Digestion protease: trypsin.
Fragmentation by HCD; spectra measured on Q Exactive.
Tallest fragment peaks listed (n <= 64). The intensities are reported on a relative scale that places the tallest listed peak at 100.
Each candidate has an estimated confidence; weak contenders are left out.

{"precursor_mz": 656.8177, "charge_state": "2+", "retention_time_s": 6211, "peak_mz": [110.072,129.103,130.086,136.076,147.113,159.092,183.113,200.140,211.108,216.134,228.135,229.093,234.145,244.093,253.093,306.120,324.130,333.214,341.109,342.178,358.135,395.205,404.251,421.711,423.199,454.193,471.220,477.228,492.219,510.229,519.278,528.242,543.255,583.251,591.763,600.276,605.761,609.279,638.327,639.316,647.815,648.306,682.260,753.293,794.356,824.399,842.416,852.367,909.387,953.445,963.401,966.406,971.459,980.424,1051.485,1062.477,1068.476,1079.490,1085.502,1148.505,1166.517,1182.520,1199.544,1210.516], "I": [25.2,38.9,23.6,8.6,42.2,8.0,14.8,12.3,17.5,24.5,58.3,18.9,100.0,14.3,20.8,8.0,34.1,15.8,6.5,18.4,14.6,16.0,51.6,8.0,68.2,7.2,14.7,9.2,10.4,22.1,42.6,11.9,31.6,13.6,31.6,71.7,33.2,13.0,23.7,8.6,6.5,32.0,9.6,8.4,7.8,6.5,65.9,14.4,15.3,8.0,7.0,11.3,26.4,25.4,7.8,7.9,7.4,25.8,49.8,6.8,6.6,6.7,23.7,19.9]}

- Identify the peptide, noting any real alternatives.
  INNEWHDAVSK
How sure: very high

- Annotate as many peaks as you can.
  110.072 is imm(H) | 129.103 is y1-H2O | 130.086 is y1-NH3 | 147.113 is y1 | 159.092 is imm(W) | 200.140 is a2 | 211.108 is b2-NH3 | 216.134 is y2-H2O | 228.135 is b2 | 229.093 is int NN | 234.145 is y2 | 244.093 is int NE | 253.093 is int HD | 324.130 is int HDA | 333.214 is y3 | 342.178 is b3 | 358.135 is int NNE | 404.251 is y4 | 421.711 is y7++ | 423.199 is int HDAV | 454.193 is b4-NH3 | 471.220 is b4 | 477.228 is y8-H2O++ | 519.278 is y5 | 543.255 is y9++ | 591.763 is y10-NH3++ | 600.276 is y10++ | 638.327 is y6-H2O | 639.316 is y6-NH3 | 647.815 is precursor-H2O++ | 648.306 is precursor-NH3++ | 794.356 is b6 | 824.399 is y7-H2O | 842.416 is y7 | 909.387 is b7 | 953.445 is y8-H2O | 963.401 is b8-NH3 | 971.459 is y8 | 980.424 is b8 | 1068.476 is y9-NH3 | 1079.490 is b9 | 1085.502 is y9 | 1148.505 is b10-H2O | 1166.517 is b10 | 1182.520 is y10-NH3 | 1199.544 is y10

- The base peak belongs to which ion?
  The signal at m/z 234.145 is annotated y2: the last 2 residues (SK), charge 1+.

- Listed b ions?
  b2, b3, b4, b6, b7, b8, b9 and b10.

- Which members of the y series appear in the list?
  y1, y2, y3, y4, y5, y7, y8, y9 and y10.